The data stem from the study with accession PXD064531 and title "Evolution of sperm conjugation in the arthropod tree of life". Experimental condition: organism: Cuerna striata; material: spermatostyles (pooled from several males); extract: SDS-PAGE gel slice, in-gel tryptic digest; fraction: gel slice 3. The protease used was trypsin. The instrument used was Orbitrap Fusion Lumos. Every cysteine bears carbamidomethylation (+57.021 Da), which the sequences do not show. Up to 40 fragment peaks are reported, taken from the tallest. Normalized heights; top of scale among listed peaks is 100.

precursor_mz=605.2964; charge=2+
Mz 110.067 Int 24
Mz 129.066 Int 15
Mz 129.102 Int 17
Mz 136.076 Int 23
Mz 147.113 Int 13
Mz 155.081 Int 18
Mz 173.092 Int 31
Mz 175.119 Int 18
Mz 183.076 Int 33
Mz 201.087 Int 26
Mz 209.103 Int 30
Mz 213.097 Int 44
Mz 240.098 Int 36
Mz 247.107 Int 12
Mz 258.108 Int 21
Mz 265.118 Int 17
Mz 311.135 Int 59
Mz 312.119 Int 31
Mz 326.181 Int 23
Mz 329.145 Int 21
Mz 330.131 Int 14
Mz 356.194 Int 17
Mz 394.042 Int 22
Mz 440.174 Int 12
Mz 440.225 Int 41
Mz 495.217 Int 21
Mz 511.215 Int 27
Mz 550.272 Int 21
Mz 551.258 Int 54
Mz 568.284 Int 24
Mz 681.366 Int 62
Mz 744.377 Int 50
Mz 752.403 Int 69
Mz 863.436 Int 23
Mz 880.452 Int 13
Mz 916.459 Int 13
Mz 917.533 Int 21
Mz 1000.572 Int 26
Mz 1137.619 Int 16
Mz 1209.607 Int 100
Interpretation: EAEQALQNLGH (firm, 99%)
Elemental formula: C50H80N16O19; Calculated mass: 1208.5786 Da; Share of listed intensity explained: 59%; Bond coverage: 8 of 10; Measured neutral mass: 1208.578 Da; Order not shown by the fragments: E1-A2, G10-H11
Annotated peaks: 173.092: a2; 183.076: b2-H2O; 201.087: b2; 213.097: y2; 240.098: internal EQ-H2O; 258.108: internal EQ; 311.135: internal AEQ-H2O; 312.119: b3-H2O; 326.181: y3; 329.145: internal AEQ; 330.131: b3; 356.194: internal LQN; 440.174: b4-H2O; 440.225: y4; 511.215: b5-H2O; 551.258: y5-NH3; 568.284: y5; 681.366: y6; 752.403: y7; 863.436: y8-NH3; 880.452: y8